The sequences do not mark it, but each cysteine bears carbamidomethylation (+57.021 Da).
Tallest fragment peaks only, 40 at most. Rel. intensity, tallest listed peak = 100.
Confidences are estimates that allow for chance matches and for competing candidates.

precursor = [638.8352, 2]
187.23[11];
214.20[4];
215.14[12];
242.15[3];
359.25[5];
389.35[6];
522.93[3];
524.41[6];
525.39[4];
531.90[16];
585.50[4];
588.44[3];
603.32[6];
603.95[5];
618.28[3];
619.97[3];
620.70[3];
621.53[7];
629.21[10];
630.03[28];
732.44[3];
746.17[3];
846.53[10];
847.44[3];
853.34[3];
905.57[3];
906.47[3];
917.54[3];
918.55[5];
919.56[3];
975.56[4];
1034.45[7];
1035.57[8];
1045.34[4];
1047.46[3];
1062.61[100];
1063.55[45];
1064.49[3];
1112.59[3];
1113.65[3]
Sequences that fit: {"TISENETLLEK": "firm"}
Modifications: none
Monoisotopic mass: 1275.6558 Da
Mass error: +0.0 ppm
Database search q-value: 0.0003
Neutral mass: 1275.656 Da
Peak annotations: 187.23 [a2], 215.14 [b2], 389.35 [y3], 531.90 [y9 2+], 585.50 [y5-H2O], 588.44 [y10 2+], 630.03 [precursor-H2O 2+], 732.44 [y6], 846.53 [y7], 847.44 [y7 isotope], 975.56 [y8], 1062.61 [y9], 1063.55 [y9 isotope], 1112.59 [b10-H2O], 1113.65 [b10-NH3]

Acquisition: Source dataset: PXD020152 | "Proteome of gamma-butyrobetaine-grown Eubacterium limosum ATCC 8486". The sample was obtained from Eubacterium limosum. Recorded for this sample: strain: ATCC 8486; genome: CP019962.1; material: cells; treatment: gamma-butyrobetaine as growth substrate; dose: 50 mM; medium: defined anaerobic low salt medium. The enzyme used for digestion was trypsin. Tandem mass spectra were obtained on Orbitrap Fusion. MS2 resolution: low (0.5 m/z tolerance).